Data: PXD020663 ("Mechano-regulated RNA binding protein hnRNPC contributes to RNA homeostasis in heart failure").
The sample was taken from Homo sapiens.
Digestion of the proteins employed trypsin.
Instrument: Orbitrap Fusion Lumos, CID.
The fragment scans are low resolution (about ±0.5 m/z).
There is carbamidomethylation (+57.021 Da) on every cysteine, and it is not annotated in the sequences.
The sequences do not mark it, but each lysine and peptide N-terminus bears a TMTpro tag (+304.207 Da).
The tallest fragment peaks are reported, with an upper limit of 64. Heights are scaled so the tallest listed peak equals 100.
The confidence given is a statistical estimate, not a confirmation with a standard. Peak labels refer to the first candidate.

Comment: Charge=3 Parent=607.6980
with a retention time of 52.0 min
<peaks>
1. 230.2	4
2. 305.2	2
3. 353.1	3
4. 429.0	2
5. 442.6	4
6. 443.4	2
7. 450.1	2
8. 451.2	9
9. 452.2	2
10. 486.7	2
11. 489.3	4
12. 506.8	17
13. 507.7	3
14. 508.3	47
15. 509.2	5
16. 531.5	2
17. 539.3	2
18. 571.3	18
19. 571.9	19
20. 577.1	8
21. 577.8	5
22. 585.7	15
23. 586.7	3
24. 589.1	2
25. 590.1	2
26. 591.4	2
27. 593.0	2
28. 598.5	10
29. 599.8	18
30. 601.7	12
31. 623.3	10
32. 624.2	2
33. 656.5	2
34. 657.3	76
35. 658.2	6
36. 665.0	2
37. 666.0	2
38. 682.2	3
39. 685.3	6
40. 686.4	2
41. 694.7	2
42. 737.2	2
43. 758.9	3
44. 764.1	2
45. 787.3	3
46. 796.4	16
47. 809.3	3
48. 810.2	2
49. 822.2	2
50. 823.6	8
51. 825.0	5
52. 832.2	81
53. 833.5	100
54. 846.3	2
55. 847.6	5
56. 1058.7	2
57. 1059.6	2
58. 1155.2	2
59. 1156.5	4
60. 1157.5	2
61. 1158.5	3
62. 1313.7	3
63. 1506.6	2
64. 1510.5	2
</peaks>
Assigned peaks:
m/z 657.3: b5²⁺
m/z 508.3: y2
m/z 599.8: b4²⁺
m/z 506.8: b3²⁺
m/z 601.7: p-H2O³⁺
m/z 623.3: y3
m/z 451.2: y1
m/z 685.3: y6²⁺
m/z 509.2: y2 isotope
m/z 809.3: y4
m/z 1313.7: b5
m/z 624.2: y3 isotope
m/z 810.2: y4 isotope
Interpretation: FKQWN[Deamidated]GK, very strong
Precursor mass error: -2.5 ppm | Matched intensity: 35% | Cleavages seen: 5 of 6 | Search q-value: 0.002 | Protein's organism: Homo sapiens | Order not shown by the fragments: K2-Q3